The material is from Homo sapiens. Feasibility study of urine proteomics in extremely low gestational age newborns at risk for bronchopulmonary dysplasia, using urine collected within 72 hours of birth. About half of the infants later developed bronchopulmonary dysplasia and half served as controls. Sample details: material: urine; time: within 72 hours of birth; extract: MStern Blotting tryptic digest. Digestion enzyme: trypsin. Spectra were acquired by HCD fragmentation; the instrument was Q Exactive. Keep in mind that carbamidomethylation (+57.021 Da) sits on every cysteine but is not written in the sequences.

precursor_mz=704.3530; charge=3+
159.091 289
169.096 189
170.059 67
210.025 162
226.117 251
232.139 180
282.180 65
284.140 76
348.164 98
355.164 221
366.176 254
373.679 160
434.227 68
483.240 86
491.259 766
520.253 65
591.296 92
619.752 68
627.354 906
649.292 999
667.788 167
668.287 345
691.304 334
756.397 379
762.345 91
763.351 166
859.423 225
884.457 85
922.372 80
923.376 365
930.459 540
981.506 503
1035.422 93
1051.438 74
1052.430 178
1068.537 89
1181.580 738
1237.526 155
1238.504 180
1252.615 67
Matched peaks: 627.354 y6 | 756.397 y7 +Q[Deamidated] | 884.457 y9 +GA | 981.506 y10 +P | 491.259 y10(2+) | 1068.537 y11 +S | 762.345 b16-H2O(2+) | 226.117 PGA internal
Candidate peptides:
- GERGFPGERGSPGAQ[Deamidated]GLQGPR (confidence 85%)
- other (confidence 15%)
Modifications: deamidation on Q15; Calculated mass: 2110.0304 Da; Precursor mass error: +3.2 ppm; Explained intensity: 31%; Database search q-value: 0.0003; Source protein: Collagen alpha-1(II) chain (COL2A1, P02458); Protein positions: 699-719; Organism: Homo sapiens; Precursor neutral mass: 2110.037 Da